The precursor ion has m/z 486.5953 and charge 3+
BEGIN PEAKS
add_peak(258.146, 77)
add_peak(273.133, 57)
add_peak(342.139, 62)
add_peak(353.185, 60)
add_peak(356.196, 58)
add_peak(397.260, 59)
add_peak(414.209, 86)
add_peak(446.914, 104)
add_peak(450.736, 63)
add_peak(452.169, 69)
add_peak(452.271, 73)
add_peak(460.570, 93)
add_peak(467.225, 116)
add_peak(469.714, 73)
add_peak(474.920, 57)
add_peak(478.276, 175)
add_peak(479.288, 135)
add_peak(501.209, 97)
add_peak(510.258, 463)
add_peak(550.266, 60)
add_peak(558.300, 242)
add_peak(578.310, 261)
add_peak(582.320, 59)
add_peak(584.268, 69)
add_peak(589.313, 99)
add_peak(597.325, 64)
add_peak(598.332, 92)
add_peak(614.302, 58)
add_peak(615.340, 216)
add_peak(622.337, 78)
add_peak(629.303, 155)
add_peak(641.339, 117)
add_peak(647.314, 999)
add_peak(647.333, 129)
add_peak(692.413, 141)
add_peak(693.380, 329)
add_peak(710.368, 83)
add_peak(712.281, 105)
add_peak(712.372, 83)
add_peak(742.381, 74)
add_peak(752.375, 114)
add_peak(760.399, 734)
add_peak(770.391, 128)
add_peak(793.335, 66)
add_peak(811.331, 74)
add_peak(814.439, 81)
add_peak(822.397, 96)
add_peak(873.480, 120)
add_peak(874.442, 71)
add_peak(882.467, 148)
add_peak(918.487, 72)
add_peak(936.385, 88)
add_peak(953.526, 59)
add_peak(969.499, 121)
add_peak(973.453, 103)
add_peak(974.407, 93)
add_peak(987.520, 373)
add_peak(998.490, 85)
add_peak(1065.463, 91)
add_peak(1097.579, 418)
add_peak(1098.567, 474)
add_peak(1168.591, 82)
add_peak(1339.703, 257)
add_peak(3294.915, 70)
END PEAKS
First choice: TQIQNIIHYAEK - confident
PTMs: none
Molecular formula: C65H104N18O20
Explained intensity: 52%
Order not fixed by the main ion series: T1-I3, Y9-K12
Fragment annotation: y5 (647.314), y6 (760.399), y9-17 (1098.567), y4 (510.258), y9-18 (1097.579), y8 (987.520), y11-17 (1339.703), y9^2 (558.300), internal NIIH (478.276), y5-18 (629.303), b11-18^2 (647.333), y8-18 (969.499), y7 (873.480), internal HYAE (501.209), y2-18 (258.146), y6-18 (742.381)

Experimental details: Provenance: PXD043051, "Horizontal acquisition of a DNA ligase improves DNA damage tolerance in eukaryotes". Source organism: Adineta vaga. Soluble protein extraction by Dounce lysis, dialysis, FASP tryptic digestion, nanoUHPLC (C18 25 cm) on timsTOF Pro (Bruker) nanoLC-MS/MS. Sample details: material: whole animal soluble protein extract. Protease used: trypsin. For these measurements the instrument was timsTOF Pro.